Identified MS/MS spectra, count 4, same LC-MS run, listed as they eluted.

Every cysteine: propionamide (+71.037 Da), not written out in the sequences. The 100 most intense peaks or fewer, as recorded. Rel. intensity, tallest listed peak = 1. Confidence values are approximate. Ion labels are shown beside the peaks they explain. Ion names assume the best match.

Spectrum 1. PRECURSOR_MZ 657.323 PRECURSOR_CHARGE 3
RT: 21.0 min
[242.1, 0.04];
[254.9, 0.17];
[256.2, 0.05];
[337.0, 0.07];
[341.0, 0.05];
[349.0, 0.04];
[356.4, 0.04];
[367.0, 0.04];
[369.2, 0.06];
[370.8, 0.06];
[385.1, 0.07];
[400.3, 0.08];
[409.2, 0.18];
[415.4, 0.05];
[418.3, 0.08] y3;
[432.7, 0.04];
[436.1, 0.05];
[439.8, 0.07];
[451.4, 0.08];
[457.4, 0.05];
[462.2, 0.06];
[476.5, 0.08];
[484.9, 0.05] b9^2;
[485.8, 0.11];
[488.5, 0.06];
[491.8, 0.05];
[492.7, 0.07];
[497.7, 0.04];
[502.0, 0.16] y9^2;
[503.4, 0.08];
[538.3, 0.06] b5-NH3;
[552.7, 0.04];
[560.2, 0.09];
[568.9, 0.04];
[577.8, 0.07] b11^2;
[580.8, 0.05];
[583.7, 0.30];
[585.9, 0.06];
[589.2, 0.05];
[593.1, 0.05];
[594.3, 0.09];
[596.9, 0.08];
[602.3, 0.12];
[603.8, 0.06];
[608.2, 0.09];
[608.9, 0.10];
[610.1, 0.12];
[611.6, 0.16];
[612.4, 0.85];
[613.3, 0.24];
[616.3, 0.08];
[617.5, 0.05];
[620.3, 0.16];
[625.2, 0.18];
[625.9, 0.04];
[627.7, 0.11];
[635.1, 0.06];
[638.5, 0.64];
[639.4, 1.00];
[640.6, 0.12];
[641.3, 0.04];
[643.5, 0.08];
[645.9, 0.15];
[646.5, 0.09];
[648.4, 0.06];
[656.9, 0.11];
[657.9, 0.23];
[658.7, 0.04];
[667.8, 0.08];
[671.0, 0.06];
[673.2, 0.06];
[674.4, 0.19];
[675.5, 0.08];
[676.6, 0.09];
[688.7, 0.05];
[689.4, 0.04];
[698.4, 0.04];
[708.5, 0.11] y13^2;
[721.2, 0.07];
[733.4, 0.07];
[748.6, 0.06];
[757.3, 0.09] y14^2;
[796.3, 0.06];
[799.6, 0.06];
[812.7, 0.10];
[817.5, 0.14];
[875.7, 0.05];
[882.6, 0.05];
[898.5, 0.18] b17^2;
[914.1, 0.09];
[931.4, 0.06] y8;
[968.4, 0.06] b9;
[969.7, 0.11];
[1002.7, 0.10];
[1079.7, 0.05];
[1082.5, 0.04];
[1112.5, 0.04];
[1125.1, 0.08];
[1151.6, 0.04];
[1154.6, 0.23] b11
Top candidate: ATREPVANEADNGVKNER 90%
Measured neutral mass: 1968.947 Da

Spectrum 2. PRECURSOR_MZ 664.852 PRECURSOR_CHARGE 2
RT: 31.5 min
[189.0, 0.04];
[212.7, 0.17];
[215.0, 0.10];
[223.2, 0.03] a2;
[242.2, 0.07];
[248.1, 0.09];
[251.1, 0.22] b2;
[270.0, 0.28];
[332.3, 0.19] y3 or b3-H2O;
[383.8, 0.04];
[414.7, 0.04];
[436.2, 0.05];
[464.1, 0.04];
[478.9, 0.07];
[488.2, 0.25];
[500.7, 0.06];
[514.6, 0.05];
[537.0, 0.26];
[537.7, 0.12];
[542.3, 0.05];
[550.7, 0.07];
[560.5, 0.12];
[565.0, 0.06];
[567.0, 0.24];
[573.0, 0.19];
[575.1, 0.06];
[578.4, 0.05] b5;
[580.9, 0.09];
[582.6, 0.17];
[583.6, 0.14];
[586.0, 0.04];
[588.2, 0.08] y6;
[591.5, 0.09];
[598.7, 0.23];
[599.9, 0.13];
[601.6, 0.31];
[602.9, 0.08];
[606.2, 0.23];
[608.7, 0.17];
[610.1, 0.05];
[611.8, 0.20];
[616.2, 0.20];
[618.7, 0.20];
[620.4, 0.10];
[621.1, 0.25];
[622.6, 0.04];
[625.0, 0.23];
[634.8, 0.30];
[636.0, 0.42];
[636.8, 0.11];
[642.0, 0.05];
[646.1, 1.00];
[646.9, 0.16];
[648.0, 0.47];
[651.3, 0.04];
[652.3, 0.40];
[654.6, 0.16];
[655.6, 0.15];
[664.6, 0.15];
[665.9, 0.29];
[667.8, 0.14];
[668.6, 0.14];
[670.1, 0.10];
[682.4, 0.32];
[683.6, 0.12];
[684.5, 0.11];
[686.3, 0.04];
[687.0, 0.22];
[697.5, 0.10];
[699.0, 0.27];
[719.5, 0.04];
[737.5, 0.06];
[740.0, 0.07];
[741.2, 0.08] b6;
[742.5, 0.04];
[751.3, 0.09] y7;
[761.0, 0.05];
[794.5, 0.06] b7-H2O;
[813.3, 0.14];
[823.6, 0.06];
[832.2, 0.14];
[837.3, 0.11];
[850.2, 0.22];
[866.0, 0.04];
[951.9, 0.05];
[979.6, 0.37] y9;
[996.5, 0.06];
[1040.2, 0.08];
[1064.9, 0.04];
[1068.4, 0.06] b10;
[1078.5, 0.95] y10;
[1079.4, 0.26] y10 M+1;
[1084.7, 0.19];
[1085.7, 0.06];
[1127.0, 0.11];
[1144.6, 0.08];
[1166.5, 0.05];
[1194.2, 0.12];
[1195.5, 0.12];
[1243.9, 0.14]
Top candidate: HIVEVYAANANK 99%
Measured neutral mass: 1327.689 Da

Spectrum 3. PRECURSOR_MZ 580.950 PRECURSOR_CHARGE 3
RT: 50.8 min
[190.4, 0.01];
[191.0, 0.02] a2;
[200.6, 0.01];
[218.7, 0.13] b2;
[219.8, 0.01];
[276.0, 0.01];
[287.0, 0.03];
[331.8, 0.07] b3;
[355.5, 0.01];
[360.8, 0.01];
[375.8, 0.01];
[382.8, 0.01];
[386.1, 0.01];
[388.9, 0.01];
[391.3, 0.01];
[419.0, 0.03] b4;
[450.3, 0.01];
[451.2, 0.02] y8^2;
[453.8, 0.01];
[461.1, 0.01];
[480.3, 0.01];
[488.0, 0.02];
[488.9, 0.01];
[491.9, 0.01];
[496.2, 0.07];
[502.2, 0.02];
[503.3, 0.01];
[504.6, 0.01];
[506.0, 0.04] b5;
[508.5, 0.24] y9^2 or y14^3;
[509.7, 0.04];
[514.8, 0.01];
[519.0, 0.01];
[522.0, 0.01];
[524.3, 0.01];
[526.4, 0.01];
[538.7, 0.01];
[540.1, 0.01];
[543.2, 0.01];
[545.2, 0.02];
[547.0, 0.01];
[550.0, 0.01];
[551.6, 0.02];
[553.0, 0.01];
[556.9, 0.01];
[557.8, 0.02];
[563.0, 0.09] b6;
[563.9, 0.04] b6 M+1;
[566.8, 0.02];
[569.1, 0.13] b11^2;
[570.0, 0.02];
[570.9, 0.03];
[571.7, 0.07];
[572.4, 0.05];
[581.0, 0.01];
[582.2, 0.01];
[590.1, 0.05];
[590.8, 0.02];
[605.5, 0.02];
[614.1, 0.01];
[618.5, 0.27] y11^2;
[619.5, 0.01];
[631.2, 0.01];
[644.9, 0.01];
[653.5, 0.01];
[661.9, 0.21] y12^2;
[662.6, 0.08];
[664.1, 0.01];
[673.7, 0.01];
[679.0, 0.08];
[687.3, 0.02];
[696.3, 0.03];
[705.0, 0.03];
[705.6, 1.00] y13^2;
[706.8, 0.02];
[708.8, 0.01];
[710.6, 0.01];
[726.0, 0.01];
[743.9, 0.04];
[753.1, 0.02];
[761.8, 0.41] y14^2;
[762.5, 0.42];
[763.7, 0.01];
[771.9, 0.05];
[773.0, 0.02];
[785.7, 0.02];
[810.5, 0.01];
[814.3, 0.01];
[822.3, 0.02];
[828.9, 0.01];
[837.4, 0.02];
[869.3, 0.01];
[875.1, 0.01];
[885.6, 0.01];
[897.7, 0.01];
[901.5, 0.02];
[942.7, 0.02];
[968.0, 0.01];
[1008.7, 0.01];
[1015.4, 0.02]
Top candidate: AFISSGYNPAKPM[Oxidation]EGR 95%
Measured neutral mass: 1739.828 Da

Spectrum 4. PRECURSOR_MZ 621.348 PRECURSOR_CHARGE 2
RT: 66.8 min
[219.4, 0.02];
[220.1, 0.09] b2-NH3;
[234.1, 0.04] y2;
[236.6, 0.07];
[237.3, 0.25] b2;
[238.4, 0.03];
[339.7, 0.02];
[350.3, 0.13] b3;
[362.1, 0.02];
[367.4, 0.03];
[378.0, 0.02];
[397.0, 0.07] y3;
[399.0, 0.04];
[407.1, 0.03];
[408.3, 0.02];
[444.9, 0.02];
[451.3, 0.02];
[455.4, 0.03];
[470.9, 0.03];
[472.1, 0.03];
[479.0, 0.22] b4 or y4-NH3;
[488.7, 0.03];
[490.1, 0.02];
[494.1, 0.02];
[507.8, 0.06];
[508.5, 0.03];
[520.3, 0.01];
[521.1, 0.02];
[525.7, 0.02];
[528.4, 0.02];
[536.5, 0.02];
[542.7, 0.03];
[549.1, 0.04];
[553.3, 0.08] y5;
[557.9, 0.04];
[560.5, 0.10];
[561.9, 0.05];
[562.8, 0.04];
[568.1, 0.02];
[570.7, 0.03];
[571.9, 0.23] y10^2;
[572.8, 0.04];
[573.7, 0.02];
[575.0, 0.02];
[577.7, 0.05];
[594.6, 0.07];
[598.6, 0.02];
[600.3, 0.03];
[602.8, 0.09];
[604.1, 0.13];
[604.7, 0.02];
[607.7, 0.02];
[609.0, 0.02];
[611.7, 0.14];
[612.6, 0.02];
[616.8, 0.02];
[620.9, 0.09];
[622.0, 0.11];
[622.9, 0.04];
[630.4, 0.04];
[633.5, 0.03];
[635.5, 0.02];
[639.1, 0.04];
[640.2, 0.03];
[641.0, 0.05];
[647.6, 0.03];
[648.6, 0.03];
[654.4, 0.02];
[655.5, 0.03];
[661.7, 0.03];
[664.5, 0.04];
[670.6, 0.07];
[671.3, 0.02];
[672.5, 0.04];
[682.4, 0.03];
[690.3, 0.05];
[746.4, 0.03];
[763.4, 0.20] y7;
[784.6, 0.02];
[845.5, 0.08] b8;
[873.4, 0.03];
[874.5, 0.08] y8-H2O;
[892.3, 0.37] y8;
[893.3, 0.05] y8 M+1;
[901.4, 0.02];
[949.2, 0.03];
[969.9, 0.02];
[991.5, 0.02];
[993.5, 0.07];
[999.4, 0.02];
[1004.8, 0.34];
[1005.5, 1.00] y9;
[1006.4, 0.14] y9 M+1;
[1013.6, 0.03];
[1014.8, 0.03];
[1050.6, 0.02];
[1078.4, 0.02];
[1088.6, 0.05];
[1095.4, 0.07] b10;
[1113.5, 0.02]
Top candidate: VHIEPLGVYSK 99%
Measured neutral mass: 1240.681 Da

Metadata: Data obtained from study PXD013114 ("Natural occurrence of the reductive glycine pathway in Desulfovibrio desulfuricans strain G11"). The sample originates from Desulfovibrio falkowii. Cell pellets sonicated; 10 µg protein on C18 Empore stage-tip, DTT reduction, alkylation, on-tip trypsin digestion; nanoLC (Magic C18AQ) with LTQ-Orbitrap XL, label-free. Recorded for this sample: strain: G11 (DSM 7057); material: cells; medium: heterotrophic (acetate/H2/CO2/sulphate); time: late exponential phase. The proteins had been digested by trypsin. The method of fragmentation was CID. Fragments were measured at unit resolution, so match them within 0.5 m/z.